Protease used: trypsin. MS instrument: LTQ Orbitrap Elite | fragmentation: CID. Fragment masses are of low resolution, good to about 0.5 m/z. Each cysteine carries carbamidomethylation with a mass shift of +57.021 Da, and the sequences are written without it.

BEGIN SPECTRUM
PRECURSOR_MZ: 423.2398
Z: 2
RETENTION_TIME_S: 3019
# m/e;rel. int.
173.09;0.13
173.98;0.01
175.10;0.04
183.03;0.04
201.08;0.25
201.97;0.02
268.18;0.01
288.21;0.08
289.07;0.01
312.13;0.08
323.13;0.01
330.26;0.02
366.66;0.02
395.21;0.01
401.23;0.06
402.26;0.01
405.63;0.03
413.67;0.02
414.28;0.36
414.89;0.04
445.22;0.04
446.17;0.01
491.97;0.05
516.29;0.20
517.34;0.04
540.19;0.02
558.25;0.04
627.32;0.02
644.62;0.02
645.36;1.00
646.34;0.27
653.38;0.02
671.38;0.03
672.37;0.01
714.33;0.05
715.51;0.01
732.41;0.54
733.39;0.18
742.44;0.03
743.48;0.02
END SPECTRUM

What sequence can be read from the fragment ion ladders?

A precursor at m/z 423.2398 with charge 2+ means a neutral mass of 844.465 Da.

y ions read from the C-terminal end; the starting point is water plus a proton (19.018):
y1 175.10: +156.08 = R
y2 288.21: +113.11 = L/I
y3 401.23: +113.02 = L/I
y4 516.29: +115.06 = D
y5 645.36: +129.07 = E
y6 732.41: +87.05 = S
How far from the last y ion to MH+? 113.06 = L/I

Reading the b ions from the N-terminus, with a proton (1.007) as the start:
b2 201.08: +200.07 = a gap that may be A + E, or L/I + S, or T + V (this step gives no order)
b3 330.26: +129.18 = E
b4 445.22: +114.96 = D
b5 558.25: +113.03 = L/I
b6 671.38: +113.13 = L/I
Last b ion to whole peptide (MH+, less water): 156.08 = R

It matches ISEDIIR, which is 844.465 Da by calculation. The steps do not tell L from I, so the letters chosen there are not shown by the ladders.

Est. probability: 0.99
Annotated peaks: 173.09: a2; 175.10: y1; 183.03: b2-H2O; 201.08: b2; 288.21: y2; 312.13: b3-H2O; 330.26: b3; 366.66: y6++; 401.23: y3; 402.26: y3 isotope; 414.28: precursor-H2O++; 445.22: b4; 446.17: b4 isotope; 516.29: y4; 517.34: y4 isotope; 558.25: b5; 645.36: y5; 646.34: y5 isotope; 671.38: b6; 672.37: b6 isotope; 714.33: y6-H2O; 715.51: y6-H2O isotope; 732.41: y6; 733.39: y6 isotope